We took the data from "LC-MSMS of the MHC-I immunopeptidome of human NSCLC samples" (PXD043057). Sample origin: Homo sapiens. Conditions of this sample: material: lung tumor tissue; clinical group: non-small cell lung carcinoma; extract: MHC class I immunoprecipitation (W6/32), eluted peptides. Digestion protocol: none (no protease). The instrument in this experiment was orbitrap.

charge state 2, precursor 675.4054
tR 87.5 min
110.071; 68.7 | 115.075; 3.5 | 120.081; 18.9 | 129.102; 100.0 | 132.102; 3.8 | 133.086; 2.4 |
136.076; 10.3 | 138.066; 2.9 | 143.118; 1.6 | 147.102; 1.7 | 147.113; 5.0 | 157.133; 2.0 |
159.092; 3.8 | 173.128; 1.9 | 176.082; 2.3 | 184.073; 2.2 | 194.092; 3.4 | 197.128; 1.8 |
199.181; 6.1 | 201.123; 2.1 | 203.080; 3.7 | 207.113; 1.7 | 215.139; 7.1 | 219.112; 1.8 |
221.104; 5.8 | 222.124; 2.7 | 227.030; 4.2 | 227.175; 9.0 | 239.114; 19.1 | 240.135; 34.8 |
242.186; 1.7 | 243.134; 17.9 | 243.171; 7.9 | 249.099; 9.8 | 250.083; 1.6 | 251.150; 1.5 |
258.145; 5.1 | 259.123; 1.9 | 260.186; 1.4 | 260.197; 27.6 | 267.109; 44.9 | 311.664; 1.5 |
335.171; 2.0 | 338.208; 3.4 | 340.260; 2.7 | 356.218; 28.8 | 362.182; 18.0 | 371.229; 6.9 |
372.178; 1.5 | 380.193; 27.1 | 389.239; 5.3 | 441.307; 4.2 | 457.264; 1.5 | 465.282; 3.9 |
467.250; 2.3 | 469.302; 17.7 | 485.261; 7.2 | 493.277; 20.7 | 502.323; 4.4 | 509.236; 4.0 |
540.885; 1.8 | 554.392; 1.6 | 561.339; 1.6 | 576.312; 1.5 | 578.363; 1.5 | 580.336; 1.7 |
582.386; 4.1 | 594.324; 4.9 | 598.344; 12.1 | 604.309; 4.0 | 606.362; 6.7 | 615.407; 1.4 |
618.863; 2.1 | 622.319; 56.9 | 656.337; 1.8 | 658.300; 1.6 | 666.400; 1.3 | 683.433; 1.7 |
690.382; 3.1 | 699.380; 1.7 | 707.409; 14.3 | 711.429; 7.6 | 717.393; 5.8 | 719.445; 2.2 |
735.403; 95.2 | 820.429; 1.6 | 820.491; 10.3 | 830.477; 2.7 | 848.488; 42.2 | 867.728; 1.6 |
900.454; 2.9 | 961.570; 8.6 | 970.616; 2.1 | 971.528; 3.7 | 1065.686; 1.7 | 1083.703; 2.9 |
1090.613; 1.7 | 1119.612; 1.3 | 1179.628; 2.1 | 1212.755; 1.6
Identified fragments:
- 110.071: immonium H
- 132.102: y1
- 199.181: int(IL-CO)
- 215.139: int(EI-CO)
- 227.175: int(IL)
- 239.114: a2
- 240.135: int(EK-H2O)
- 242.186: y2-H2O
- 243.134: int(EI)
- 243.171: y2-NH3
- 249.099: b2-H2O
- 258.145: int(EK)
- 260.197: y2
- 267.109: b2
- 311.664: b5++
- 338.208: int(EIL-H2O)
- 340.260: int(LII)
- 356.218: int(EIL)
- 362.182: b3-H2O
- 371.229: y3-H2O
- 380.193: b3
- 389.239: y3
- 465.282: a4
- 469.302: int(ILEL)
- 485.261: int(EILE)
- 493.277: b4
- 502.323: y4
- 594.324: a5
- 604.309: b5-H2O
- 615.407: y5
- 622.319: b5
- 666.400: prec-H2O++
- 707.409: a6
- 717.393: b6-H2O
- 735.403: b6
- 820.491: a7
- 830.477: b7-H2O
- 848.488: b7
- 961.570: b8
- 970.616: y8
- 1065.686: y9-H2O
- 1083.703: y9
- 1090.613: b9
- 1212.755: y10
Call: HEILELIIEKL
Certainty: 99%
Modifications: none
Molecular formula: C63H108N14O18
Precursor mass error: -0.3 ppm
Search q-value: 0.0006
Neutral mass: 1348.796 Da